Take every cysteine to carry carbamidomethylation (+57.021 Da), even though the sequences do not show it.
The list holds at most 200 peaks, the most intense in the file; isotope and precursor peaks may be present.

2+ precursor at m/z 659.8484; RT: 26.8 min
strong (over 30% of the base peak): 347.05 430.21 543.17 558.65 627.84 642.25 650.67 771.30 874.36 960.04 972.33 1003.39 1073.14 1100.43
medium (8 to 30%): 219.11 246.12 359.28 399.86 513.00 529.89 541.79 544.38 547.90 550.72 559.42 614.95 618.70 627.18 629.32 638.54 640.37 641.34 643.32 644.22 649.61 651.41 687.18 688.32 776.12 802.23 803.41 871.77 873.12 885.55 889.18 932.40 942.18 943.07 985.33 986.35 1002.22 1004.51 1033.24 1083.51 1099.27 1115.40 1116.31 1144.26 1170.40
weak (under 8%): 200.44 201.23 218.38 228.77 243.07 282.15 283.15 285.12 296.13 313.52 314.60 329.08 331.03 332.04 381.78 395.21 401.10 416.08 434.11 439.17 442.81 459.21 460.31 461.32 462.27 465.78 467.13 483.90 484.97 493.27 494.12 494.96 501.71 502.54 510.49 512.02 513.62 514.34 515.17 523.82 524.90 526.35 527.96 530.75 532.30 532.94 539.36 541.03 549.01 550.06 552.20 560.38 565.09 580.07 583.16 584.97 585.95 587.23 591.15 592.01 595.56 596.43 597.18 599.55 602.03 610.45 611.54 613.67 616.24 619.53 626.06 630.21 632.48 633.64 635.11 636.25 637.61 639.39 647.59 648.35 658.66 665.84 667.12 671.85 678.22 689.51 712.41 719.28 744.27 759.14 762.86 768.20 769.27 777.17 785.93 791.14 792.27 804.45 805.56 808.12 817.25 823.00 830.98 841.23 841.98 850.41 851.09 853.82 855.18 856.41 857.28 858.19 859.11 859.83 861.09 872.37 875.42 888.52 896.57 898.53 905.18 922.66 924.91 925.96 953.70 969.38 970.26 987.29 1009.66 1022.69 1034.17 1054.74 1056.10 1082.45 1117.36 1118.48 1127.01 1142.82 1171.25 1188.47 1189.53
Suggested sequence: M(ox)AQSNIDLALAR [confident]
Formula: C54H95N17O19S; Monoisotopic mass: 1317.6711 Da; Matched intensity: 35%; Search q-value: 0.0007; Species: Trichococcus patagoniensis; Measured neutral mass: 1317.682 Da
Fragment matches:
| m/z | ion |
|---|---|
| 650.67 | precursor-18(2+) |
| 972.33 | y9 |
| 1100.43 | y10 |
| 1073.14 | b10 |
| 543.17 | y5 |
| 347.05 | b3 |
| 430.21 | y4 |
| 771.30 | y7 |
| 960.04 | b9 |
| 359.28 | y3 |
| 776.12 | b7 |
| 644.22 | b6-17 |
| 889.18 | b8 |
| 1144.26 | b11 |
| 885.55 | y8 |
| 550.72 | y10(2+) |
| 547.90 | b5 |
| 246.12 | y2 |
| 529.89 | b5-18 |
| 942.18 | b9-18 |
| 1083.51 | y10-17 |
| 219.11 | b2 |
| 530.75 | b5-18+i |
| 549.01 | b5+i |
| 777.17 | b7+i |

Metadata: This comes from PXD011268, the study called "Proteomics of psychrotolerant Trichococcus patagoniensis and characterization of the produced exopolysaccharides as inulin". The sample under study is from Trichococcus patagoniensis. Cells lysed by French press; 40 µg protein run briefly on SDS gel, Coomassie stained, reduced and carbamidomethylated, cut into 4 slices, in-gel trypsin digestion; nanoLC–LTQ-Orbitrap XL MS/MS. Sample conditions: strain: DSM 18806T; material: cells; treatment: growth at 0 °C; extract: French press lysate, in-gel tryptic digest; fraction: gel slice b. Digested with trypsin. Note that fragmentation was by CID. Low-resolution MS/MS; allow 0.5 m/z on fragment masses.